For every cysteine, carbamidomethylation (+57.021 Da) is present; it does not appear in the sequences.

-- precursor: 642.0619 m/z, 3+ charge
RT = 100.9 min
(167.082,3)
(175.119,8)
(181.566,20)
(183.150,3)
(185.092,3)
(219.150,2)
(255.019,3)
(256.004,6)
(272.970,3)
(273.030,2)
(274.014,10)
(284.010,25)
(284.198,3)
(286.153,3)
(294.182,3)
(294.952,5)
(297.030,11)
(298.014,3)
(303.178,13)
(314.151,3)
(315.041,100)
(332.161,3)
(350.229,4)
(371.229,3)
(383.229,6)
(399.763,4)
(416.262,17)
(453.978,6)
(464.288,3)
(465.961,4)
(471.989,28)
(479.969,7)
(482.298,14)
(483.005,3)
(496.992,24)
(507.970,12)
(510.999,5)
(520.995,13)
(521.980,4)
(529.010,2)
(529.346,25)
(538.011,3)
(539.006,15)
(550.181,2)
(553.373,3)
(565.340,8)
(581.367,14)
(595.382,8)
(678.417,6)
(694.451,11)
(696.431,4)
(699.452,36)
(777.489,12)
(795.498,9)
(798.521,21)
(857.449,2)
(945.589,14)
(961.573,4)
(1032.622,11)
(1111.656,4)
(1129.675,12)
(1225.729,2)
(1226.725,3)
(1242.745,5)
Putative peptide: VPLTAVLTPSFVK(+42.01)LLQR (prob. 0.99)
Formula: C91H154N22O23
Monoisotopic mass: 1923.1557 Da
Matched intensity: 44%
Bond coverage: 12 of 16
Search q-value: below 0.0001
From protein: Putative N-terminal acetyltransferase 2 (NAT2, P37293)
Protein's organism: Saccharomyces cerevisiae
Precursor neutral mass: 1923.164 Da
Residues the ladder does not order: V1-A5
Explained peaks: {"175.12": "y1", "303.18": "y2", "416.26": "y3", "529.35": "y4", "699.45": "y5", "350.23": "y5^2", "798.52": "y6", "399.76": "y6^2", "945.59": "y7", "1032.62": "y8", "1129.68": "y9", "565.34": "y9^2", "482.30": "b5", "581.37": "b6", "694.45": "b7", "795.50": "b8", "1225.73": "b12", "286.15": "y2-17", "1111.66": "y9-18", "464.29": "b5-18", "777.49": "b8-18", "961.57": "b10-18", "553.37": "a6", "284.20": "AVL internal", "314.15": "PSF-18 internal", "332.16": "PSF internal", "383.23": "PLTA internal", "595.38": "PLTAVL internal", "1226.73": "b12+i"}

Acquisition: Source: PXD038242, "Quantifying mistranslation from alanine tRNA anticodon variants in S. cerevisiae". In terms of species, the sample is from Saccharomyces cerevisiae. Conditions of this sample: material: cells; medium: medium lacking leucine and uracil. Peptides were produced with trypsin as the protease. Acquisition details: instrument Orbitrap Eclipse, fragmentation HCD.